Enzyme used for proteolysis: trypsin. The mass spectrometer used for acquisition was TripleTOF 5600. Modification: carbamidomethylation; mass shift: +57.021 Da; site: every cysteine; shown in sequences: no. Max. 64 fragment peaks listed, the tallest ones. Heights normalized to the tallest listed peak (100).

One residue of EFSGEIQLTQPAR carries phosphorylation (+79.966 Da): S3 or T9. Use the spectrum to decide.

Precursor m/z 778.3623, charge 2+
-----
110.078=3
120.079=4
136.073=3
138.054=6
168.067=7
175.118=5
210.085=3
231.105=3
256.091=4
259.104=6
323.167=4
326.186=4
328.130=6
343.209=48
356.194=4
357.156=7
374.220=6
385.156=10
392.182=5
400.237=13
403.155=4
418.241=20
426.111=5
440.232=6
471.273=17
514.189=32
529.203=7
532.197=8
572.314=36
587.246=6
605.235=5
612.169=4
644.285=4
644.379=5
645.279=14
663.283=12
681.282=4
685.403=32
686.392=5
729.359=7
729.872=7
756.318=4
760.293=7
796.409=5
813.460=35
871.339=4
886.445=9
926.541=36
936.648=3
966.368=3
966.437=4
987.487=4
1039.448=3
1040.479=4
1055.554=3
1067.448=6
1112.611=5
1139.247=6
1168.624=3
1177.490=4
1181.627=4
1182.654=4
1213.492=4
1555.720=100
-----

Ion evidence (y5 at 572.314, y7 at 813.460 and y8 at 926.541) fits S3, not T9. The modification sits at S3, so the peptide is EFS[+79.9663]GEIQLTQPAR.

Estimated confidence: 0.99
Labelled peaks: 120.079 = immonium F | 175.118 = y1 | 259.104 = b2-18 | 326.186 = y3-17 | 343.209 = y3 | 403.155 = b4-98 | 426.111 = b3-18 | 471.273 = y4 | 532.197 = b5-98 | 572.314 = y5 | 612.169 = b5-18 | 645.279 = b6-98 | 685.403 = y6 | 729.359 = prec-98(2+) | 813.460 = y7 | 871.339 = b7 | 886.445 = b8-98 | 926.541 = y8 | 987.487 = b9-98 | 1067.448 = b9-18 | 1112.611 = y10 | 1181.627 = y11-98 | 1213.492 = b10 | 1555.720 = prec